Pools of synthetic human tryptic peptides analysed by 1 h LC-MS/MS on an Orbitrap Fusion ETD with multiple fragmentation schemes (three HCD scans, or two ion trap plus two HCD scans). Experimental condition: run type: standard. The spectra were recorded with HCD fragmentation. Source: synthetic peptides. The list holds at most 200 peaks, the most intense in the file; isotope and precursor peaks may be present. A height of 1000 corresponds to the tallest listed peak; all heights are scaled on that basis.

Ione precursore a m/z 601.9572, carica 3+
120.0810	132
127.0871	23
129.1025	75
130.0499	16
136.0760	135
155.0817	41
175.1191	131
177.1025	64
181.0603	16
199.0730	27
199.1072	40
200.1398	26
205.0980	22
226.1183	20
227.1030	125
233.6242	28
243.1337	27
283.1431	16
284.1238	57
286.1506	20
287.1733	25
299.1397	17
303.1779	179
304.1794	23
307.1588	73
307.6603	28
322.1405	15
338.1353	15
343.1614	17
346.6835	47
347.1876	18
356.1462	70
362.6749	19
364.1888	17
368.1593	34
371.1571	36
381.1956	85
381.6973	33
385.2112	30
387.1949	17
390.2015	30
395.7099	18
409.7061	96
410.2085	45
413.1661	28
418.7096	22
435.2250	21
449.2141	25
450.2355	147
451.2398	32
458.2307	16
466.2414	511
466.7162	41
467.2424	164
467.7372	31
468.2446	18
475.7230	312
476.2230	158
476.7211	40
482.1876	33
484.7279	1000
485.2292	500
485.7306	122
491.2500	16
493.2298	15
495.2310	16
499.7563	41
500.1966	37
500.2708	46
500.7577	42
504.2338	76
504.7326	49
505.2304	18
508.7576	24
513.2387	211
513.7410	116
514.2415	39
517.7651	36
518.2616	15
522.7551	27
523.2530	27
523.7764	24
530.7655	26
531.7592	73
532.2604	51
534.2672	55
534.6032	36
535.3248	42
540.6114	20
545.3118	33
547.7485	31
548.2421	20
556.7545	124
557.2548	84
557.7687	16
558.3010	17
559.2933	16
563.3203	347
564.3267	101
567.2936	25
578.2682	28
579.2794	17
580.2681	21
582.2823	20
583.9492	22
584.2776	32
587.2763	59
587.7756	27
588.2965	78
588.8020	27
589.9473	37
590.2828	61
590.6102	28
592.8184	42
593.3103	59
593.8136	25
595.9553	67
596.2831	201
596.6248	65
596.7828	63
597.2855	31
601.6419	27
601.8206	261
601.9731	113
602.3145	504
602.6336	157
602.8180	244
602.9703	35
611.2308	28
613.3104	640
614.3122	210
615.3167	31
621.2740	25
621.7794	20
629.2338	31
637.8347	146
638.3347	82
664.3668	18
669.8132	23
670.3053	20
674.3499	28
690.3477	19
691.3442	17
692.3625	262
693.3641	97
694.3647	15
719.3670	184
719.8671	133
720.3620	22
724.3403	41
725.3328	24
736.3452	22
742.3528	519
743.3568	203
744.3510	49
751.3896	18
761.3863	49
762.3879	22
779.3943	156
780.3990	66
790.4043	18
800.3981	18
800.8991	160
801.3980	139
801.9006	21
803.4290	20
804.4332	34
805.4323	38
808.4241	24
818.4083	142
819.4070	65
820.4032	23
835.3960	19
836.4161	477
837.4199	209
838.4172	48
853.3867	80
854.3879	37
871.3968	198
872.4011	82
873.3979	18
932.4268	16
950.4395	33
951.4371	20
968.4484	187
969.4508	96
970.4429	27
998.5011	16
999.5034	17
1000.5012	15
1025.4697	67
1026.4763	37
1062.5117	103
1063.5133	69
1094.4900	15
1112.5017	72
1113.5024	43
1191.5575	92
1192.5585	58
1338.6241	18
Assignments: [(175.1191, "y1 +R"), (303.1779, "y2 +Q"), (466.2414, "y3 +Y"), (233.6242, "y3++"), (613.3104, "y4 +F"), (307.1588, "y4++"), (742.3528, "y5 +E"), (871.3968, "y6 +E"), (968.4484, "y7 +P"), (484.7279, "y7++"), (1025.4697, "y8 +G"), (513.2387, "y8++"), (1112.5017, "y9 +S"), (556.7545, "y9++"), (621.2740, "y10++ +E"), (200.1398, "b2 +KA"), (287.1733, "b3 +S"), (450.2355, "b4 +Y"), (563.3203, "b5 +I"), (692.3625, "b6 +E"), (346.6835, "b6++"), (779.3943, "b7 +S"), (390.2015, "b7++"), (836.4161, "b8 +G"), (418.7096, "b8++"), (1062.5117, "b10 +PE"), (531.7592, "b10++"), (1191.5575, "b11 +E"), (596.2831, "b11++"), (1338.6241, "b12 +F"), (669.8132, "b12++"), (286.1506, "y2-NH3"), (449.2141, "y3-NH3"), (724.3403, "y5-H2O"), (725.3328, "y5-NH3"), (362.6749, "y5-H2O++"), (853.3867, "y6-H2O"), (950.4395, "y7-H2O"), (475.7230, "y7-H2O++"), (504.2338, "y8-H2O++"), (1094.4900, "y9-H2O"), (547.7485, "y9-H2O++"), (548.2421, "y9-NH3++"), (545.3118, "b5-H2O"), (674.3499, "b6-H2O"), (761.3863, "b7-H2O"), (381.1956, "b7-H2O++"), (818.4083, "b8-H2O"), (409.7061, "b8-H2O++"), (458.2307, "b9-H2O++"), (522.7551, "b10-H2O++"), (587.2763, "b11-H2O++"), (535.3248, "a5"), (664.3668, "a6"), (808.4241, "a8"), (595.9553, "precursor-H2O+++"), (127.0871, "int(GP-CO)"), (155.0817, "int(GP)"), (199.1072, "int(PE-CO)"), (227.1030, "int(PE)"), (243.1337, "int(IE)"), (284.1238, "int(GPE)"), (322.1405, "int(ASY)"), (338.1353, "int(PEE-H2O)"), (356.1462, "int(PEE)"), (364.1888, "int(SYI)"), (371.1571, "int(ESGP)"), (413.1661, "int(GPEE)"), (435.2250, "int(ASYI)"), (493.2298, "int(SYIE)"), (120.0810, "Imm-F"), (136.0760, "Imm-Y"), (304.1794, "y2 iso1"), (307.6603, "y4++ iso1"), (347.1876, "b6++ iso1"), (381.6973, "b7-H2O++ iso1"), (410.2085, "b8-H2O++ iso1"), (451.2398, "b4 iso1"), (467.2424, "y3 iso1"), (468.2446, "y3 iso2"), (476.2230, "y7-H2O++ iso1"), (476.7211, "y7-H2O++ iso2"), (485.2292, "y7++ iso1"), (485.7306, "y7++ iso2"), (504.7326, "y8-H2O++ iso1"), (505.2304, "y8-H2O++ iso2"), (513.7410, "y8++ iso1"), (514.2415, "y8++ iso2"), (523.2530, "b10-H2O++ iso1"), (532.2604, "b10++ iso1"), (557.2548, "y9++ iso1"), (564.3267, "b5 iso1"), (587.7756, "b11-H2O++ iso1"), (596.7828, "b11++ iso1"), (597.2855, "b11++ iso2"), (614.3122, "y4 iso1"), (615.3167, "y4 iso2"), (621.7794, "y10++ iso1"), (693.3641, "b6 iso1"), (694.3647, "b6 iso2"), (743.3568, "y5 iso1"), (762.3879, "b7-H2O iso1"), (780.3990, "b7 iso1"), (819.4070, "b8-H2O iso1"), (820.4032, "b8-H2O iso2"), (837.4199, "b8 iso1"), (838.4172, "b8 iso2"), (854.3879, "y6-H2O iso1"), (872.4011, "y6 iso1"), (873.3979, "y6 iso2"), (951.4371, "y7-H2O iso1"), (969.4508, "y7 iso1"), (1026.4763, "y8 iso1"), (1063.5133, "b10 iso1"), (1113.5024, "y9 iso1"), (1192.5585, "b11 iso1")]
Sequences that fit:
  KASYIESGPEEFYQR: almost certain, 99%
PTMs: none | Elemental formula: C81H118N20O27 | Theoretical neutral mass: 1802.8475 Da | Error: +1.2 ppm | Intensity explained: 73% | Bond coverage: 13 of 14 | Measured neutral mass: 1802.850 Da | Order not shown by the fragments: K1-A2